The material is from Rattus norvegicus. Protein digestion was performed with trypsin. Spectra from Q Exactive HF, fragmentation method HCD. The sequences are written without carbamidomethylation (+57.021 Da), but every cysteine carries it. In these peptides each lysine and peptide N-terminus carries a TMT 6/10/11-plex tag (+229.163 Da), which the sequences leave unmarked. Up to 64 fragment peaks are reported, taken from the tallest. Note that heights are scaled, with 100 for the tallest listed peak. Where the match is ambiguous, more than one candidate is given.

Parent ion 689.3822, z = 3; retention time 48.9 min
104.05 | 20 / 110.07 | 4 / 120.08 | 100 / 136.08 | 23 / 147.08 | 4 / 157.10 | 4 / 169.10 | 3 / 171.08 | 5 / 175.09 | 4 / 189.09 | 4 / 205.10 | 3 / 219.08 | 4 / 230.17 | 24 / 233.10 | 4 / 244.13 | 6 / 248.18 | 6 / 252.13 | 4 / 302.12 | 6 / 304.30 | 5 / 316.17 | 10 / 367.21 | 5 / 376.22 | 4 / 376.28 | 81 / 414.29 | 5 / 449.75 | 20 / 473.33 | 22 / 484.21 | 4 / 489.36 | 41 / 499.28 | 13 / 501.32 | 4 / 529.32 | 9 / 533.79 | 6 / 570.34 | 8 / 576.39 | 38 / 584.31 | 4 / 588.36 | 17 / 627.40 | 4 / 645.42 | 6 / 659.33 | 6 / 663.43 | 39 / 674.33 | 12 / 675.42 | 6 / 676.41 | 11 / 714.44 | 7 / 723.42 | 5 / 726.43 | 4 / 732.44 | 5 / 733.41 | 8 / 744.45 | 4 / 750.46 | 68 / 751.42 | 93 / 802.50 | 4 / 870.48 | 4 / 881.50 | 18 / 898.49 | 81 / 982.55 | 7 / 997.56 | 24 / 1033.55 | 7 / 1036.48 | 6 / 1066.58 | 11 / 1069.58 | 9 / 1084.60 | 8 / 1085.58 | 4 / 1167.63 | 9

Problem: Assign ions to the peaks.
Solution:
  376.28 y1
  489.36 y2
  576.39 y3
  663.43 y4
  750.46 y5
  881.50 y6
  982.55 y7
  1069.58 y8
  414.29 b2
  501.32 b3
  588.36 b4
  751.42 b5
  898.49 b6
  997.56 b7
  1084.60 b8
  645.42 y4-H2O
  732.44 y5-H2O
  570.34 b4-H2O
  733.41 b5-H2O
  1066.58 b8-H2O
  1167.63 b9-H2O
  473.33 a3
  723.42 a5
  171.08 int. ST-H2O
  189.09 int. ST
  205.10 int. TM-CO
  219.08 int. MS
  233.10 int. TM
  104.05 imm. M
  120.08 imm. F
  136.08 imm. Y
  230.17 whole tag

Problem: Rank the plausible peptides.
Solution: AISSYFVSTMSSSIK [0.99]

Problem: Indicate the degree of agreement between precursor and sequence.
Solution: theoretical_mz=689.3797; error=+3.7 ppm.